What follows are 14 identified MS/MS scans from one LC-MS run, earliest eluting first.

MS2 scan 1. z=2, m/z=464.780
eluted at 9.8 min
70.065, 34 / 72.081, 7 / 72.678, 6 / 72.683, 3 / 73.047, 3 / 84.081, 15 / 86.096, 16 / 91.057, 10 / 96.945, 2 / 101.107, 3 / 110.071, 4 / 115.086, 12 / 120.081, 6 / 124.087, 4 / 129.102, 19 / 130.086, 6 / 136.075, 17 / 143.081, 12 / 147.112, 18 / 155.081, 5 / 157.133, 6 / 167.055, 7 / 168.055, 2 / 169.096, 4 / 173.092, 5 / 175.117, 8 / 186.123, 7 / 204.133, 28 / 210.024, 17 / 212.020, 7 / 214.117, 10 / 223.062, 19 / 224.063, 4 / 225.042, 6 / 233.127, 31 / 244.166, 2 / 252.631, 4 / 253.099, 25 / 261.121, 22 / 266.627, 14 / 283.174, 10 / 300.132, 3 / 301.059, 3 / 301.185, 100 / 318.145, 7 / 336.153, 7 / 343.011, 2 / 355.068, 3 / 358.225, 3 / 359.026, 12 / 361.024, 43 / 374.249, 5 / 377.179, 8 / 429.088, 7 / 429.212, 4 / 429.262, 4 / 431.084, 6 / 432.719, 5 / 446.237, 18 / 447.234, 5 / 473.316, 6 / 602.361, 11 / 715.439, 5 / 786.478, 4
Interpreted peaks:
  72.081 imm. V
  84.081 imm. K-NH3
  86.096 imm. L/I
  101.107 imm. K
  115.086 a2
  143.081 b2
  175.117 y1
  186.123 a3
  214.117 b3
  358.225 y6^2
  374.249 y3
  429.262 y8^2
  473.316 y4
  602.361 y5
  715.439 y6
  786.478 y7
Proposed peptides:
#1 AAALEVAKR 0.99

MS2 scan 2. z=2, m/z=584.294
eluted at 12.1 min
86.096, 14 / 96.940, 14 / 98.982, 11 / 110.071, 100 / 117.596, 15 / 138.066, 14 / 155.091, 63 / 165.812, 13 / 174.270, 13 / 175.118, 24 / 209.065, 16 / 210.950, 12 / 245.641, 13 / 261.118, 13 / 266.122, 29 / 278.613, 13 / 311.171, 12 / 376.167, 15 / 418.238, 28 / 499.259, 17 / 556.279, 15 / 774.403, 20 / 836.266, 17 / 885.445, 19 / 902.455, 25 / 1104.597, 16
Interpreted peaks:
  86.096 imm. L/I
  110.071 imm. H
  175.118 y1
  266.122 b2
  376.167 b3-H2O
  418.238 y4
  774.403 y8
  885.445 y9-NH3
  902.455 y9
Proposed peptides:
#1 HQQGALDVSGR 0.90

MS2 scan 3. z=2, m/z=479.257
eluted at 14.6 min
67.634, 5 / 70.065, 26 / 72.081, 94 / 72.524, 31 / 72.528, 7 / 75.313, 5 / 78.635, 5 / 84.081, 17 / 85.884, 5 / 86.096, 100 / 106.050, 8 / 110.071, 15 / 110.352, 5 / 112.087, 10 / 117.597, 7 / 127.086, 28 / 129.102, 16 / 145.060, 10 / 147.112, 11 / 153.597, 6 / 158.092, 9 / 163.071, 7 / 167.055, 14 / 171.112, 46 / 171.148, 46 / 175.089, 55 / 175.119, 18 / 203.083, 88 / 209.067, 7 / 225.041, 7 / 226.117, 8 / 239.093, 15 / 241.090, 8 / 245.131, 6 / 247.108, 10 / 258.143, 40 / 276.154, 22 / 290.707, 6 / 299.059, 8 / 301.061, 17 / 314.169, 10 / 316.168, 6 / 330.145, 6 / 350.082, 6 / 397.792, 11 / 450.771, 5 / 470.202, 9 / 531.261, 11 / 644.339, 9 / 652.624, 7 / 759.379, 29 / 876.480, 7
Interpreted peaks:
  72.081 imm. V
  86.096 imm. L/I
  112.087 imm. R-NH3
  158.092 y1-NH3
  171.148 a2
  175.119 y1
  314.169 b3
  531.261 y4
  644.339 y5
  759.379 y6
Proposed peptides:
#1 VVDLNNQR 0.95

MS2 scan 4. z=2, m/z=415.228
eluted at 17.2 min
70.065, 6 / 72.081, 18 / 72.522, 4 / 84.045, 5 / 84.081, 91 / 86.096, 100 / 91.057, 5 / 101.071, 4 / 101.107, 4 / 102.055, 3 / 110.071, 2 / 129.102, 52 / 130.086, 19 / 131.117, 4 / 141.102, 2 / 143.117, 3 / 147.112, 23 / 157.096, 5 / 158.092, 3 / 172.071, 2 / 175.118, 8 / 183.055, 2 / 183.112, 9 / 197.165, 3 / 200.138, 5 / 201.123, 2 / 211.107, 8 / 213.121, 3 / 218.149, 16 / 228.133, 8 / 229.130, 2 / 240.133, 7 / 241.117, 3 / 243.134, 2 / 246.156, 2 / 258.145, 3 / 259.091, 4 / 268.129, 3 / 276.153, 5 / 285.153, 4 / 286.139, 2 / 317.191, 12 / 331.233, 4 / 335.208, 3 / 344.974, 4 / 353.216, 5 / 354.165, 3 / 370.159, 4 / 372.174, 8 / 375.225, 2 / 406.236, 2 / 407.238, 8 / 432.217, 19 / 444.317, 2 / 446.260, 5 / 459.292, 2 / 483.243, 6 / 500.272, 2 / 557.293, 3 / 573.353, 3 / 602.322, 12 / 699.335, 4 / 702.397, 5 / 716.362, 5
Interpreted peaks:
  86.096 imm. L/I
  158.092 y1-NH3
  175.118 y1
  200.138 a2
  211.107 b2-NH3
  228.133 b2
  229.130 y2-NH3
  246.156 y2
  268.129 b3-NH3
  285.153 b3
  286.139 GID internal
  317.191 y3
  432.217 y4
  602.322 y6
  699.335 y7-NH3
  716.362 y7
Proposed peptides:
#1 LNGIDAAR 0.99

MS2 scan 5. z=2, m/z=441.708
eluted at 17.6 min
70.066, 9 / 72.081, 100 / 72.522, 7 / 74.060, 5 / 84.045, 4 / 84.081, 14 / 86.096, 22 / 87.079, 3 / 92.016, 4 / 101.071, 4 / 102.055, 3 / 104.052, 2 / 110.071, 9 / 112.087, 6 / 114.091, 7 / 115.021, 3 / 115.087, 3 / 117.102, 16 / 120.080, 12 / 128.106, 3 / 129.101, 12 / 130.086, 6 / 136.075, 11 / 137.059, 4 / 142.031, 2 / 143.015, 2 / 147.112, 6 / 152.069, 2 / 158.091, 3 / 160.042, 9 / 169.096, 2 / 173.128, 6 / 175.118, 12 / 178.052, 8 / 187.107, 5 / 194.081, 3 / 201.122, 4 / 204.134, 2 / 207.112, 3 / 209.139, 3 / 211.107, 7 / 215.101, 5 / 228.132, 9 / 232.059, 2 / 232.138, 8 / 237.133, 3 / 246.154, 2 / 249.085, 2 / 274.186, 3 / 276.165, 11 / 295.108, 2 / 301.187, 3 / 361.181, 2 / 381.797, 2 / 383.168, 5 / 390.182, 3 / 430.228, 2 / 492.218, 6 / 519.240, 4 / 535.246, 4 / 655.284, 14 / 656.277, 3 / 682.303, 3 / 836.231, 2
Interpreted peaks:
  72.081 imm. V
  84.045 imm. E-H2O
  101.071 imm. Q
  102.055 imm. E
  104.052 imm. M
  112.087 imm. R-NH3
  136.075 imm. Y
  158.091 y1-NH3
  175.118 y1
  211.107 b2-NH3
  228.132 b2
  232.138 y2
  295.108 YM internal
  361.181 y3
  383.168 y6-H2O^2
  492.218 y4
  655.284 y5
Proposed peptides:
#1 VQYMEGR 0.99

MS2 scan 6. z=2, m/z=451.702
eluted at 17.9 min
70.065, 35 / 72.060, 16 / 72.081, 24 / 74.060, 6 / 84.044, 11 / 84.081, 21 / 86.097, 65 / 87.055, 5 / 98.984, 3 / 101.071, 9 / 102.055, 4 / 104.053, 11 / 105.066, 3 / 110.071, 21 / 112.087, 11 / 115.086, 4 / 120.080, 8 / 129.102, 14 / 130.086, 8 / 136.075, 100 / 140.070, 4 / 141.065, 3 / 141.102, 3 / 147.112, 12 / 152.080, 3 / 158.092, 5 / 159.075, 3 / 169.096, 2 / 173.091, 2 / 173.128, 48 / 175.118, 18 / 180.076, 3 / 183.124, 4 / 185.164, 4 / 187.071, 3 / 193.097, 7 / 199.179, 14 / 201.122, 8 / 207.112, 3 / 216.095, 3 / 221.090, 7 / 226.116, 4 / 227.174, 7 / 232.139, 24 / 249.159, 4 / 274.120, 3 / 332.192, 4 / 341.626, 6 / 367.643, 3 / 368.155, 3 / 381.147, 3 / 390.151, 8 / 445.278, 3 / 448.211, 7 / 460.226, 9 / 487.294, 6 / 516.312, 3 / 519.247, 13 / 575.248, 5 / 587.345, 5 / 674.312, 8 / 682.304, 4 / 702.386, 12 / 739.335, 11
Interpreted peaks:
  74.060 imm. T
  112.087 imm. R-NH3
  136.075 imm. Y
  158.092 y1-NH3
  175.118 y1
  193.097 a2
  216.095 y4-NH3^2
  221.090 b2
  232.139 y2
  448.211 y4
  519.247 y5
  682.304 y6
  739.335 y7
Proposed peptides:
#1 YGYATDGR 0.99

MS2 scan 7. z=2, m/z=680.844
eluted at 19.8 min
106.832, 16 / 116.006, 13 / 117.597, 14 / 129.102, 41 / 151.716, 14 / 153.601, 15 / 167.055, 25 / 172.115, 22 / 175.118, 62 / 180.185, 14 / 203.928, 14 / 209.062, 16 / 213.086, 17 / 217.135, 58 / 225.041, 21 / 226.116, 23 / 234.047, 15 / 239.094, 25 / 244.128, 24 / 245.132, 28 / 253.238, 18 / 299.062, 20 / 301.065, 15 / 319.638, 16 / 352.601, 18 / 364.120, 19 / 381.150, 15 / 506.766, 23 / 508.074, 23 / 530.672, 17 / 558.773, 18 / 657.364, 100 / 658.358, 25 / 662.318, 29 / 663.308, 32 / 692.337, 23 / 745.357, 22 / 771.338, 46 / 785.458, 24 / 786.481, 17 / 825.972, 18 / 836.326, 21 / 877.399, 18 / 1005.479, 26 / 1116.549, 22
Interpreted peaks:
  175.118 y1
  217.135 a2
  245.132 b2
  657.364 y6
  785.458 y7
  1116.549 y10
Proposed peptides:
#1 MLSEDKPTGQVR 0.90

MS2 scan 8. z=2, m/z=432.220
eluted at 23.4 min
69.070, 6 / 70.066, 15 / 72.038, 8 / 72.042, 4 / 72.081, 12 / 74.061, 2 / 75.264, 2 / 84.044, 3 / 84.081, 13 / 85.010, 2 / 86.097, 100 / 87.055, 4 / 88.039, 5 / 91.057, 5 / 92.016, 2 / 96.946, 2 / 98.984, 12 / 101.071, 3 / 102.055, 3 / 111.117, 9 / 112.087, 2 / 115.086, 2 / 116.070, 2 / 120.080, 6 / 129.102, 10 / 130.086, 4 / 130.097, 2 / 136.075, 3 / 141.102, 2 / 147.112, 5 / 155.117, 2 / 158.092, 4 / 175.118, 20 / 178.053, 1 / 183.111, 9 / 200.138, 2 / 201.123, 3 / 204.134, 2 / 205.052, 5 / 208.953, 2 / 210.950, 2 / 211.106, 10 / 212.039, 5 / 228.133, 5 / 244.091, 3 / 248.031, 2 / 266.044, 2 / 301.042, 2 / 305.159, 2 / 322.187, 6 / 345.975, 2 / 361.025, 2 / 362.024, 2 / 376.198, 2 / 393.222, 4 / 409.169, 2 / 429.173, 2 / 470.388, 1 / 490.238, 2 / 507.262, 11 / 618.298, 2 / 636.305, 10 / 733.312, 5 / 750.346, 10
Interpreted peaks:
  84.044 imm. E-H2O
  86.097 imm. L/I
  87.055 imm. N
  102.055 imm. E
  112.087 imm. R-NH3
  120.080 imm. F
  158.092 y1-NH3
  175.118 y1
  200.138 a2
  211.106 b2-NH3
  228.133 b2
  244.091 NE internal
  305.159 y2-NH3
  322.187 y2
  376.198 y3-NH3
  393.222 y3
  429.173 NENA internal
  490.238 y4-NH3
  507.262 y4
  618.298 y5-H2O
  636.305 y5
  733.312 y6-NH3
  750.346 y6
Proposed peptides:
#1 LNENAFR 0.99

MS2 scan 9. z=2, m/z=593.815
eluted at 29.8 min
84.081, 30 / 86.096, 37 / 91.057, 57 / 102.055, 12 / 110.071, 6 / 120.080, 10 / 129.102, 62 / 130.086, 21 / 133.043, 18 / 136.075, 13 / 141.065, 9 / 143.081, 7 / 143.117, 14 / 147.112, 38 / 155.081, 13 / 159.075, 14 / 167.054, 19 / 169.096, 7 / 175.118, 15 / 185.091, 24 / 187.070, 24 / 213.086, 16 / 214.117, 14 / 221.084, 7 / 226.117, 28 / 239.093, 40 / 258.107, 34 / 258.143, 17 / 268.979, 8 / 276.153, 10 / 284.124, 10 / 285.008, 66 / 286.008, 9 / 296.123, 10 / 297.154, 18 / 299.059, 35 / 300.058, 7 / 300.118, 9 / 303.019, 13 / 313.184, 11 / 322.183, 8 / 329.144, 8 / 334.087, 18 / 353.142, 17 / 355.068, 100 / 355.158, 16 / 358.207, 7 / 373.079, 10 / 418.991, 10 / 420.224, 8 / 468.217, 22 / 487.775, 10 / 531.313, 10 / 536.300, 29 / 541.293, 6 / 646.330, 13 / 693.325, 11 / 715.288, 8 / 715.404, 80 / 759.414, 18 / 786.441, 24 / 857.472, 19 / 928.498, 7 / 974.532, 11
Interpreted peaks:
  84.081 imm. K-NH3
  86.096 imm. L/I
  102.055 imm. E
  129.102 y1-H2O
  130.086 y1-NH3
  147.112 y1
  185.091 a2
  213.086 b2
  258.107 DAA internal
  258.143 y2-H2O
  276.153 y2
  300.118 b3
  313.184 PSK internal
  487.775 y9^2
  531.313 y5
  536.300 y10^2
  541.293 b5
  646.330 y6
  759.414 y7
  974.532 y9
Proposed peptides:
#1 DPSKLDAALEK 0.99

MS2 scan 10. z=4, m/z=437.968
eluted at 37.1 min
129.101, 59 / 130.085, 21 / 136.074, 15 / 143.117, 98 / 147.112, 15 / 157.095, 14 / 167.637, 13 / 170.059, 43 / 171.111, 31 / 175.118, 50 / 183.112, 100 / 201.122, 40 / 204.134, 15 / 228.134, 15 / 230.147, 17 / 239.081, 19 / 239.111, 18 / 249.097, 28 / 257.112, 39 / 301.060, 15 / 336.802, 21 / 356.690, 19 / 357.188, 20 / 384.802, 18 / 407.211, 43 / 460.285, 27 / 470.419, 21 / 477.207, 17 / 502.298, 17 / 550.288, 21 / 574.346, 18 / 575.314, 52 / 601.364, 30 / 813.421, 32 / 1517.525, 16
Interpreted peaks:
  175.118 y1
  201.122 a2
  239.111 b4-H2O^2
  356.690 y6^2
  407.211 y7^2
  460.285 y4
  477.207 b4-H2O
  575.314 y5
  813.421 y7
Proposed peptides:
#1 EVEHVGDGITHDIATR 0.90

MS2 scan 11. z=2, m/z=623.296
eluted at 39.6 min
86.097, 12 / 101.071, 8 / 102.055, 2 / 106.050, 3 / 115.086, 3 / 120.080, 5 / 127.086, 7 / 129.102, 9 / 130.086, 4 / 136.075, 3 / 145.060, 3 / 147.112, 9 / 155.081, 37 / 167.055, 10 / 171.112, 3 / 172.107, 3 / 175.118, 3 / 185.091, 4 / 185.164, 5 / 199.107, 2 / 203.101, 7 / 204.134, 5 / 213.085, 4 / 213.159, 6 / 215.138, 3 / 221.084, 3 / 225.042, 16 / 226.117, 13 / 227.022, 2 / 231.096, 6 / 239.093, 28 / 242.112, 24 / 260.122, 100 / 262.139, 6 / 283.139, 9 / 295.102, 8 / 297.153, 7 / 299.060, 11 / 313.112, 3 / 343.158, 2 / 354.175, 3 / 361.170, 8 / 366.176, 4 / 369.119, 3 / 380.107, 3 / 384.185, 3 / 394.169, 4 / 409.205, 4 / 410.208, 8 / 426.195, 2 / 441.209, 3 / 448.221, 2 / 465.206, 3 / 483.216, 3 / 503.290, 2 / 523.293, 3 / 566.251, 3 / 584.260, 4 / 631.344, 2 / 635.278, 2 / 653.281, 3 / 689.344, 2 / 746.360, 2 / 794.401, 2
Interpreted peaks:
  86.097 imm. L/I
  101.071 imm. Q
  102.055 imm. E
  106.050 y1
  145.060 y2-H2O
  203.101 a2
  213.085 b2-H2O
  231.096 b2
  242.112 y3-H2O
  260.122 y3
  283.139 GPQ internal
  297.153 PQA internal
  343.158 y4-H2O
  354.175 GPQA internal
  361.170 y4
  384.185 PQAS internal
  566.251 b6-H2O
  584.260 b6
  653.281 b7-H2O
Proposed peptides:
#1 TEGPQASITTPGS 0.90

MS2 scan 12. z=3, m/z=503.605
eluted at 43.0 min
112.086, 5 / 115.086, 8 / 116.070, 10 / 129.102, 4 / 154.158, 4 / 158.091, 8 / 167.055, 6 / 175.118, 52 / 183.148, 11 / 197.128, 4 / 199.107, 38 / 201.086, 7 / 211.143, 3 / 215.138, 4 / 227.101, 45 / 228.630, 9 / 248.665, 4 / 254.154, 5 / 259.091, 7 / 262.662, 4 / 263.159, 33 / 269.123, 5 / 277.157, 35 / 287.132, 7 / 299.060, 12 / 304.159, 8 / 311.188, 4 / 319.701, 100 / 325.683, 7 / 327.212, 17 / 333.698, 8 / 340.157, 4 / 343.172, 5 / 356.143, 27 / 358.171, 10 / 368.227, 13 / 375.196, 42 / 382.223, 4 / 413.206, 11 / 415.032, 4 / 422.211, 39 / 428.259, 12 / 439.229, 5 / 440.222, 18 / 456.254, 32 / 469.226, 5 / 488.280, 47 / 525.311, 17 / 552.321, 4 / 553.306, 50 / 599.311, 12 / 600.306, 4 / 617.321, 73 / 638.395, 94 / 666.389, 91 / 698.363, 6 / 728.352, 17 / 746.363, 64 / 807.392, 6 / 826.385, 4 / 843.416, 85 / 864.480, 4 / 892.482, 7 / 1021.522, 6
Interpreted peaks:
  112.086 imm. R-NH3
  158.091 y1-NH3
  175.118 y1
  183.148 PL-CO internal
  199.107 EP-CO internal
  201.086 AE internal
  211.143 PL internal
  227.101 EP internal
  228.630 b4^2
  259.091 EE internal
  277.157 b5^2
  287.132 y2-NH3
  304.159 y2
  327.212 b3
  333.698 b6^2
  343.172 GRE internal
  356.143 PEE internal
  358.171 y3-NH3
  375.196 y3
  382.223 b7^2
  413.206 y7-H2O^2
  422.211 y7^2
  428.259 a4
  439.229 b4-NH3
  440.222 GREP internal
  456.254 b4
  469.226 LPEE internal
  488.280 y4
  525.311 a5
  553.306 b5
  599.311 y5-H2O
  617.321 y5
  638.395 a6
  666.389 b6
  698.363 y12^2
  728.352 y6-H2O
  746.363 y6
  826.385 y7-NH3
  843.416 y7
  892.482 b8
  1021.522 b9
Proposed peptides:
#1 LGREPLPEEIAER 0.99

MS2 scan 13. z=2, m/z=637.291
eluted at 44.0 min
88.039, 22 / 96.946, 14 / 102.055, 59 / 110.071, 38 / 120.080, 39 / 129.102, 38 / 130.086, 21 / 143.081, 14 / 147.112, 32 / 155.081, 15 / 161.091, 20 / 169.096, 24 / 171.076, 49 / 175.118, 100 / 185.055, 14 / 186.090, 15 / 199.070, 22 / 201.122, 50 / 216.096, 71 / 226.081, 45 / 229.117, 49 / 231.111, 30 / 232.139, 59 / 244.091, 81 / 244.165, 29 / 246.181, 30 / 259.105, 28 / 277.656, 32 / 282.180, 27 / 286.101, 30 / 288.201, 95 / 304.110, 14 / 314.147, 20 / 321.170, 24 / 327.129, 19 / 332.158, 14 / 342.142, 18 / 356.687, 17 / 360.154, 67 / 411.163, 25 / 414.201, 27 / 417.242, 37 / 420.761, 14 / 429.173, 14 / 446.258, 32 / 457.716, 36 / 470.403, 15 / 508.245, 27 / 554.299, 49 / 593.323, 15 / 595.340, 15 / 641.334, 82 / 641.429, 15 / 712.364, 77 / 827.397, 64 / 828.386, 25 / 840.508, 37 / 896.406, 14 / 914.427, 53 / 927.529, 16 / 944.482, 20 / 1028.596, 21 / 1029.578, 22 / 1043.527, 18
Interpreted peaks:
  88.039 imm. D
  102.055 imm. E
  110.071 imm. H
  120.080 imm. F
  175.118 y1
  231.111 a2
  259.105 b2
  286.101 TSD-H2O internal
  288.201 y2
  304.110 TSD internal
  321.170 y5^2
  332.158 a3
  342.142 b3-H2O
  356.687 y6^2
  360.154 b3
  411.163 DASH internal
  414.201 y7^2
  417.242 y3
  429.173 b8^2
  457.716 y8^2
  508.245 y9^2
  554.299 y4
  641.334 y5
  712.364 y6
  827.397 y7
  896.406 y8-H2O
  914.427 y8
Proposed peptides:
#1 [Gln->pyro-Glu]-QFTSDASHELR 0.99

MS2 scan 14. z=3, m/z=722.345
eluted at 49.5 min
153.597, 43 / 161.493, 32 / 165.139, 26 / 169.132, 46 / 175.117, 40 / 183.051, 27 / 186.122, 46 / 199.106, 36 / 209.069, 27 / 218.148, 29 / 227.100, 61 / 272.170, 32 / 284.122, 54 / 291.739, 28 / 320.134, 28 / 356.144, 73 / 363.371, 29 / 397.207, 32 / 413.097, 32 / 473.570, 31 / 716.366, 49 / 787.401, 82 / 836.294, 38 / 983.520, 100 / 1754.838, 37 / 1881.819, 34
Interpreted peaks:
  175.117 y1
  272.170 y2
  284.122 PDA internal
  356.144 PEE internal
  397.207 PDAL internal
  716.366 y6
  787.401 y7
  983.520 y9
Proposed peptides:
#1 MNGQPDALPEEPVAQQTSPR 0.90

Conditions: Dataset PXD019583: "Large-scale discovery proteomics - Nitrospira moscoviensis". Taxonomy: Nitrospira moscoviensis. Conditions of this sample: run type: fraction series; strain: M-1; genome: NZ_CP011801.1; material: cells; medium: NOB mineral salts medium with nitrite; setting: membrane bioreactor, steady state; extract: soluble protein fraction, high pH reversed-phase fractionated; fraction: high pH fraction 2. The proteins had been digested by trypsin. Instrument for these spectra: Q Exactive.